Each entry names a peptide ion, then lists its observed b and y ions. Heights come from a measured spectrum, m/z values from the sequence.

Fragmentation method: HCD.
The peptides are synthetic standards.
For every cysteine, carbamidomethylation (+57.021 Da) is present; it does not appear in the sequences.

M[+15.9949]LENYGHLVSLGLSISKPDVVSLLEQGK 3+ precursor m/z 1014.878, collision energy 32
147.113 18 y1+
204.134 27 y2+
261.127 38 b2+
332.193 23 y3+
390.169 16 b3+
461.235 20 y4+
504.212 10 b4+
574.320 21 y5+
580.774 7 b10++
592.830 7 y11++
656.877 7 y12++
665.827 13 b12++
667.276 7 b5+
765.885 6 b14++
774.436 29 y7+
861.356 10 b7+
873.504 7 y8+
885.504 11 y17++
972.572 11 y9+
974.440 20 b8+
978.517 7 b18++
1073.508 24 b9+
1178.615 11 b22++
1184.652 100 y11+
1188.678 15 y23++
1273.625 12 b11+
1312.747 13 y12+
1330.646 11 b12+
1399.779 21 y13+

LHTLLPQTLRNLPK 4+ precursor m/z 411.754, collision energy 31
147.113 14 y1+
244.166 40 y2+
251.150 38 b2+
352.198 48 b3+
356.217 34 y9+++
357.250 1 y3+
370.742 3 y6++
421.266 29 y7++
452.766 1 b8++
465.282 37 b4+
465.289 37 y12+++
485.296 21 y8++
533.822 100 y9++
578.366 15 b5+
627.394 3 y5+
740.478 5 y6+
841.525 24 y7+
969.584 9 y8+

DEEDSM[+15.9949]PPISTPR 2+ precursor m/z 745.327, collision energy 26
175.119 1 y1+
245.077 12 b2+
272.172 10 y2+
373.219 7 y3+
374.119 6 b3+
384.224 7 y7++
457.742 1 y8++
460.251 12 y4+
489.146 6 b4+
501.258 1 y9++
558.771 1 y10++
573.336 1 y5+
576.178 8 b5+
623.293 2 y11++
670.388 7 y6+
723.214 11 b6+
767.441 100 y7+
820.267 1 b7+
914.476 8 y8+
917.319 1 b8+
1001.508 8 y9+
1030.403 2 b9+
1116.535 7 y10+
1218.483 1 b11+
1245.578 3 y11+

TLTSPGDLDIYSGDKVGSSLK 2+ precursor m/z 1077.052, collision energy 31
147.113 11 y1+
215.139 59 b2+
260.197 8 y2+
316.187 17 b3+
347.229 4 y3+
403.219 7 b4+
434.261 8 y4+
491.282 28 y5+
590.351 18 y6+
672.320 5 b7+
718.446 25 y7+
741.396 7 y14++
782.380 3 b15++
827.420 3 y16++
833.473 5 y8+
875.947 100 y17++
890.494 23 y9+
900.431 7 b9+
919.463 30 y18++
969.986 14 y19++
977.526 46 y10+
1140.589 62 y11+
1253.674 32 y12+
1368.701 32 y13+
1481.785 13 y14+
1563.754 3 b15+
1596.812 4 y15+
1653.833 10 y16+
1750.886 33 y17+
1837.918 5 y18+

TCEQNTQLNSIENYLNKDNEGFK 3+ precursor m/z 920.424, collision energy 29
147.113 9 y1+
262.086 100 b2+
294.181 7 y2+
351.203 22 y3+
391.128 34 b3+
476.230 3 y8++
480.245 4 y4+
519.187 16 b4+
532.772 3 y9++
594.288 18 y5+
614.304 4 y10++
633.230 8 b5+
671.325 7 y11++
709.315 19 y6+
734.277 6 b6+
735.847 11 y12++
792.389 5 y13++
835.905 13 y14++
837.410 12 y7+
892.926 32 y15++
949.468 30 y16++
951.453 23 y8+
975.420 3 b8+
1013.497 22 y17++
1064.021 30 y18++
1064.537 64 y9+
1121.043 24 y19++
1185.072 11 y20++
1227.600 7 y10+
1249.593 18 y21++
1329.609 2 y22++
1341.643 11 y11+
1418.622 1 b12+
1470.686 17 y12+
1583.770 3 y13+
1670.802 4 y14+
1784.845 4 y15+
1897.929 1 y16+